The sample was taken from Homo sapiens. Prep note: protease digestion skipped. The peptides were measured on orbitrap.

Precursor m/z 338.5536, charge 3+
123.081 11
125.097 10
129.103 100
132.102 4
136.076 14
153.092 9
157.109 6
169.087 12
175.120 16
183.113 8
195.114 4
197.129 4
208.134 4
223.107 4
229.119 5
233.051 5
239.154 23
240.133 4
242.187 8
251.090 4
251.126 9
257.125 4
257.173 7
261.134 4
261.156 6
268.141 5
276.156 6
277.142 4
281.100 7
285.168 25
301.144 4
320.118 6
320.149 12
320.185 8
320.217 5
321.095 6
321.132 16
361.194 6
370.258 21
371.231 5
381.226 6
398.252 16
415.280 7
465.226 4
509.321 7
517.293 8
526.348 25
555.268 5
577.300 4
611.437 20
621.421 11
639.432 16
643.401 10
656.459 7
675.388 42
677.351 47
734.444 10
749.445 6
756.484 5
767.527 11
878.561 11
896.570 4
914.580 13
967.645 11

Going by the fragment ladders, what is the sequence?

The precursor ion at m/z 338.5536 carries charge 3+, so its neutral mass is 1012.639 Da.

b series | from N-terminus | start H+ (1.007):
b2 285.168: +284.161 = a mass that would fit Q + R
b3 398.252: +113.084 = L/I
b4 526.348: +128.096 = K
b5 639.432: +113.084 = L/I
b6 767.527: +128.095 = K
b7 896.570: +129.043 = E
Step from the last b ion to MH+ less water: 99.07 = V

Reading, N- to C-terminus: [284.161 Da]LKLKEV (unresolved stretches are given as masses). Leu and Ile weigh the same, so both are written L.

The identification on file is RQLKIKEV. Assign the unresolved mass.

284.161: RQ, 284.160 by calculation
Its calculated mass is 1012.639 Da, and the precursor gives 1012.639.

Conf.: near certain, 99%
Peak annotations: 285.168 -> b2; 398.252 -> b3; 526.348 -> b4; 639.432 -> b5; 320.217 -> b5++; 767.527 -> b6; 896.570 -> b7; 229.119 -> y2-H2O; 268.141 -> b2-NH3; 381.226 -> b3-NH3; 509.321 -> b4-NH3; 621.421 -> b5-H2O; 878.561 -> b7-H2O; 257.173 -> a2; 370.258 -> a3; 611.437 -> a5; 371.231 -> int(IKE)